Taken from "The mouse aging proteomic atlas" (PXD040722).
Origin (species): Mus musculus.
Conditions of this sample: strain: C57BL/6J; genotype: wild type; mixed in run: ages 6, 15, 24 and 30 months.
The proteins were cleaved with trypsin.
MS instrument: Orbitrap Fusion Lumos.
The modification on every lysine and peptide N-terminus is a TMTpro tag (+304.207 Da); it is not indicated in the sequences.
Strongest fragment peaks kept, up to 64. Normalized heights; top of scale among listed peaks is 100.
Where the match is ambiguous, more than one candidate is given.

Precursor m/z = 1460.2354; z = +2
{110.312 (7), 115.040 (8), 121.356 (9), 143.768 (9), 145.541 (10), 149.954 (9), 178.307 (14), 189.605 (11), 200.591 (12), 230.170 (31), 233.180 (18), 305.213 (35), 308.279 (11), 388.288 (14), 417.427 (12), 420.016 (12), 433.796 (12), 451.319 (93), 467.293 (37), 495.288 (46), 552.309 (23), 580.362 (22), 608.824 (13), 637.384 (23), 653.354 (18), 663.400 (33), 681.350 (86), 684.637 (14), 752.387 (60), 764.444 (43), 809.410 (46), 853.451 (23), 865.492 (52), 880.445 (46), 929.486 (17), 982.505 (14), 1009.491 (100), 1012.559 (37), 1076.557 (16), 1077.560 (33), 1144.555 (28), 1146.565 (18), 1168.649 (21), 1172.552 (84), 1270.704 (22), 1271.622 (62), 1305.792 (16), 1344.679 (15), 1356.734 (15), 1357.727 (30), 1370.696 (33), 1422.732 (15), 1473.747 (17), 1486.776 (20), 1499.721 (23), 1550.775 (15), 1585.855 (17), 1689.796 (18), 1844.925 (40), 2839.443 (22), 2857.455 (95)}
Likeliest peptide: W[+3.9949]GEAGAEYVVESTGVFTTM[+15.9949]EK
Confidence in the match: 0.90
Molecular formula: C117[13C]14H201N25[15N]4O43S | Precursor mass error: +2.0 ppm | Bonds covered: 15 of 20 | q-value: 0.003
Annotation: 1009.491 b7+, 451.319 y1+, 681.350 b3+, 1172.552 b8+, 1271.622 b9+, 752.387 b4+, 865.492 y5-CH4SO+, 880.445 b6+, 809.410 b5+, 495.288 b1+, 764.444 y4-CH4SO+, 467.293 a1+, 1012.559 y6-CH4SO+, 305.213 intact tag, 663.400 y3-CH4SO+, 1370.696 b10+, 1144.555 a8+, 1499.721 b11+, 552.309 b2+, 580.362 y2+, 1168.649 y8-CH4SO+, 653.354 a3+, 929.486 y5+, 1076.557 y6+, 1356.734 y10-CH4SO+